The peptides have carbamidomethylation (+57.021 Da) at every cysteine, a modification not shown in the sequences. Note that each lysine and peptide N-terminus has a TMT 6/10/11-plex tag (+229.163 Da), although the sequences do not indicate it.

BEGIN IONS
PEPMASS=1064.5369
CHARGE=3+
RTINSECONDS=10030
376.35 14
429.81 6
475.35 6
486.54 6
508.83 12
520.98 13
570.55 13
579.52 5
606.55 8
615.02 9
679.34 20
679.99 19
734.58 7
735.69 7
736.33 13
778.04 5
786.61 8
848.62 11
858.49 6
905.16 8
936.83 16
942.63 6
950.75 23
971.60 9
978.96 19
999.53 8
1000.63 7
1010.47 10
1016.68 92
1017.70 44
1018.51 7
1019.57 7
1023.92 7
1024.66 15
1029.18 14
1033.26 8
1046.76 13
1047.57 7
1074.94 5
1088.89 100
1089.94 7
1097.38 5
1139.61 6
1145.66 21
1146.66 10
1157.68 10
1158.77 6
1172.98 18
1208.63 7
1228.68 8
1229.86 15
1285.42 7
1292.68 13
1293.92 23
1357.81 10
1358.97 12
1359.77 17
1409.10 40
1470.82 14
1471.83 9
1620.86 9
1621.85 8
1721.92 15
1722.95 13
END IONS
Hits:
- AYHEQLSVAEITN[Ammonia-loss]ACFEPANQMVK	70%
Precursor neutral mass: 3190.589 Da
Explained peaks: 376.35: y1, 429.81: b5^2+, 475.35: y2, 486.54: b6^2+, 508.83: y7^2+, 579.52: b8^2+, 606.55: y3, 615.02: b9^2+, 679.34: b10^2+, 734.58: y4, 786.61: b12^2+, 848.62: y5, 858.49: b5, 950.75: b15^2+, 971.60: b6, 999.53: y7-17, 1016.68: y7, 1017.70: y7 13C, 1023.92: b16^2+, 1088.89: b17^2+, 1139.61: b8-18, 1145.66: y8, 1146.66: y8 13C, 1157.68: b8, 1172.98: b19^2+, 1228.68: b9, 1229.86: b20^2+, 1292.68: y9, 1293.92: b21^2+, 1357.81: b10, 1409.10: b23^2+, 1470.82: b11, 1471.83: b11 13C, 1620.86: y12, 1621.85: y12 13C, 1721.92: y13, 1722.95: y13 13C

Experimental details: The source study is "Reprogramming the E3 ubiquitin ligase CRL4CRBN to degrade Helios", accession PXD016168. The origin of the sample is Homo sapiens. Sample details: run type: fraction series; strain: Jurkat; material: cells; health: T-cell acute lymphoblastic leukemia cell line; time: 4 hours; tmt channels: vehicle (DMSO) x3, ALV1 1 µM, ALV2 1 µM; fraction: 12. Proteolysis was carried out with trypsin. Measured on Orbitrap Fusion Lumos (CID). Expect fragment mass errors of up to 0.5 m/z.